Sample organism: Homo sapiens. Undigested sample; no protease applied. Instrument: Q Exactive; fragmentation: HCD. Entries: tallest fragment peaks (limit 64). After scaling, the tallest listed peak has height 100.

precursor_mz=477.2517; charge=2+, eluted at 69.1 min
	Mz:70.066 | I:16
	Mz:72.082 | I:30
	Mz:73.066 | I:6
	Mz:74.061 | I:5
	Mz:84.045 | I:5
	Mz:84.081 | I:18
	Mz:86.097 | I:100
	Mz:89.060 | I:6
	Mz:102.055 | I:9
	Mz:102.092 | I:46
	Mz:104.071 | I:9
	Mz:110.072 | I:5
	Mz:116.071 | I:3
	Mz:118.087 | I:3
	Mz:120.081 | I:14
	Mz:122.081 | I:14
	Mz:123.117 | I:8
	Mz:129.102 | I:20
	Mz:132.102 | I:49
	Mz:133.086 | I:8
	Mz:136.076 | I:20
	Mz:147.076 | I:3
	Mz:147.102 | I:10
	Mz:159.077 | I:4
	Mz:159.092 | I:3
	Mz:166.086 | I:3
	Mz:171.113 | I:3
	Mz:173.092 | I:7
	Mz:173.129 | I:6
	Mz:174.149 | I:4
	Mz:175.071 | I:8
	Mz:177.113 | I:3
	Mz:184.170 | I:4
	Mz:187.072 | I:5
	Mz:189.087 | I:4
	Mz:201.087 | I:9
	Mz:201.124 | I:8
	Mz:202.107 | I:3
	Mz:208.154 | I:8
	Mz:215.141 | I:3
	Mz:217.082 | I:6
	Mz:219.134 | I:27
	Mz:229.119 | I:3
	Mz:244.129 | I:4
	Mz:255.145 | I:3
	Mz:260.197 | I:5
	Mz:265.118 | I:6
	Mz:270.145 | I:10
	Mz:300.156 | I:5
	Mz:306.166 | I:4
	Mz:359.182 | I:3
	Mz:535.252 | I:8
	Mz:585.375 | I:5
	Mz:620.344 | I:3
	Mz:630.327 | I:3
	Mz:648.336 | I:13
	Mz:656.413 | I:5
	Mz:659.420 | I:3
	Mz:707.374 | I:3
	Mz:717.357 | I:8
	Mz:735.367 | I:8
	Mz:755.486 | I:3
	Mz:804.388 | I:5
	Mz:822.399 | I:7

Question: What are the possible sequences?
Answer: KDFSGLSSL
Conf.: high

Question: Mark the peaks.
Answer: 84.081 immonium K-NH3 | 86.097 immonium L/I | 120.081 immonium F | 132.102 y1 | 147.076 int SS-CO | 171.113 int GL | 175.071 int SS | 201.124 y2-H2O | 219.134 y2 | 244.129 b2 | 306.166 y3 | 359.182 b7-H2O++ | 535.252 b5 | 620.344 a6 | 630.327 b6-H2O | 648.336 b6 | 707.374 a7 | 717.357 b7-H2O | 735.367 b7 | 804.388 b8-H2O | 822.399 b8

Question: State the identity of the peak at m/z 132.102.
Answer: m/z 132.102: y1, the last residue (L), charge 1+.

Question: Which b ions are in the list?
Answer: b2, b5, b6, b7 and b8.